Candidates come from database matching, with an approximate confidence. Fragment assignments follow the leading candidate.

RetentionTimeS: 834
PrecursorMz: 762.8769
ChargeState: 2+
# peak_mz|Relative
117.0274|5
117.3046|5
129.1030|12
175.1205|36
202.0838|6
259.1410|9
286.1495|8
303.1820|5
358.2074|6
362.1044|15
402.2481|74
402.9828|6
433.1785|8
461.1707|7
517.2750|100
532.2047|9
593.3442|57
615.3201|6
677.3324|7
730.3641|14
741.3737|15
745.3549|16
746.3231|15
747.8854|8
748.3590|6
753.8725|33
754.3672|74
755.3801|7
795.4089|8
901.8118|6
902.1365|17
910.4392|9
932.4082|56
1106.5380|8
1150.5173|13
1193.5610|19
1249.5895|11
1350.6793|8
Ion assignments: 175.1205 y1, 593.3442 y5, 795.4089 y7, 910.4392 y8, 202.0838 b2, 615.3201 b6, 730.3641 b7, 932.4082 b9, 1150.5173 b11, 1249.5895 b12, 259.1410 y2-17, 358.2074 y3-17, 1106.5380 y10-17, 1193.5610 y11-17, 753.8725 p-18^2, 754.3672 p-17^2
Leading candidate: NSISGRDSDFAVTR 0.99
PTMs: none
Monoisotopic mass: 1523.7328 Da
Mass error: +4.2 ppm
Cleavages seen: 7 of 13
Protein match: 23S rRNA (Uracil(1939)-C(5))-methyltransferase RlmD (DEACI_2851, A0A8S0X6B6)
Residues: 414-427
Species: Acididesulfobacillus acetoxydans
Order not fixed by the main ion series: N1-S2, I3-R6, S8-D9, F10-A11

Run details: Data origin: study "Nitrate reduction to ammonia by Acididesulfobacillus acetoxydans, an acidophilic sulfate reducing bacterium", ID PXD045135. The sample under study is from Acididesulfobacillus acetoxydans. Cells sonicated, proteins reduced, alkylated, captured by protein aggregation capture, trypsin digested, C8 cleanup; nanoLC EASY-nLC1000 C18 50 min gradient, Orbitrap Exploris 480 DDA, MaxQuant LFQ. Experimental condition: strain: DSM 29876; material: cells; medium: anoxic basal medium with glycerol and yeast extract; time: mid-exponential phase; treatment: sulfate as electron acceptor (20 mM sulfate). Peptides were generated by digestion with trypsin. Spectra were recorded on Orbitrap Exploris 480 using HCD fragmentation.